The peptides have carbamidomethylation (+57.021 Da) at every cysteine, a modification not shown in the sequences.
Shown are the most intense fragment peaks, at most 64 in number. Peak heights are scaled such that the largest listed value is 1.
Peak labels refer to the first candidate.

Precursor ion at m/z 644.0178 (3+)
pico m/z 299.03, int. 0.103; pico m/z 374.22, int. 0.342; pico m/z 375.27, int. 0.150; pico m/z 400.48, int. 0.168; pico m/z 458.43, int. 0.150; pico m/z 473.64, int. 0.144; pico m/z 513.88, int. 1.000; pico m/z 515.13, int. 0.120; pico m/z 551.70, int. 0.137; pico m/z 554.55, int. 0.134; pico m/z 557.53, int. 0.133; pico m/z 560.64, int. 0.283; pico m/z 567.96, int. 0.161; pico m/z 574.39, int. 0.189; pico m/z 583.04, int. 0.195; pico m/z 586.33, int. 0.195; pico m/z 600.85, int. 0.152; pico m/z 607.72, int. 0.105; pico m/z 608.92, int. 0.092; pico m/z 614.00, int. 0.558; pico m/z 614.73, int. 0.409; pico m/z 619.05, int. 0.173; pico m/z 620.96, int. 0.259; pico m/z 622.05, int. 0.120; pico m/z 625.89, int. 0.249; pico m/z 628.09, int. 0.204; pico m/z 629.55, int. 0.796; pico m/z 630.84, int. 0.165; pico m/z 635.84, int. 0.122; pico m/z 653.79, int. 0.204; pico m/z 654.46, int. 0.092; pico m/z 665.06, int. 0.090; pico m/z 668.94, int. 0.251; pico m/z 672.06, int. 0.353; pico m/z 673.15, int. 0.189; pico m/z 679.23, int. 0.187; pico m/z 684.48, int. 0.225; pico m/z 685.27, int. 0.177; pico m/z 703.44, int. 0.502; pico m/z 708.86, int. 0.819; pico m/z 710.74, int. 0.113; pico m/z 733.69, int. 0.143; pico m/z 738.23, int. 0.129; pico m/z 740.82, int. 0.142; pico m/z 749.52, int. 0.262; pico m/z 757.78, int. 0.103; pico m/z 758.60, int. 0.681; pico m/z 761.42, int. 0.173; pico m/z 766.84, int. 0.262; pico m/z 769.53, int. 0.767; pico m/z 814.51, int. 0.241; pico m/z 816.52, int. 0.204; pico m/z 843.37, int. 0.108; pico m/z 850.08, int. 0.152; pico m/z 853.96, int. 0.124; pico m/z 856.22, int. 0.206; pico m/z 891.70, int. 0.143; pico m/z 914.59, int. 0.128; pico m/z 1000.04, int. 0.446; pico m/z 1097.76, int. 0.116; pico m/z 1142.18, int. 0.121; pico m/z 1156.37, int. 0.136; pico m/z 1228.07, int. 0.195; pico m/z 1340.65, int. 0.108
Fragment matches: 374.22 [y3 +AQR], 574.39 [y5 +SL], 703.44 [y6 +E], 816.52 [y7 +I], 586.33 [y10(2+) +LQN], 629.55 [y11(2+) +S], 708.86 [y13(2+) +SA], 758.60 [y14(2+) +V], 614.00 [b12(2+)], 679.23 [b13(2+) +E], 814.51 [b16(2+) +SLA]
Peptide: ISDVVSASLQNIESLAQR 0.99
Modifications: none
Calculated mass: 1929.0167 Da
Precursor error: +7.7 ppm
Intensity explained: 31%
Source protein: Replicative DNA helicase (C8U37_11365, A0A2T5IIJ9)
Protein's organism: Trichococcus patagoniensis
Measured neutral mass: 1929.032 Da
Order not fixed by the main ion series: I1-V4, S6-A7, L9-N11, S14-L15, Q17-R18

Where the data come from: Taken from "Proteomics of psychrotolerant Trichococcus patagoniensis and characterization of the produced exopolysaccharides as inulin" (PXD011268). The sample was taken from Trichococcus patagoniensis. enzyme=trypsin. Instrument = LTQ Orbitrap; fragmentation = CID. Fragment tolerance: 0.5 m/z.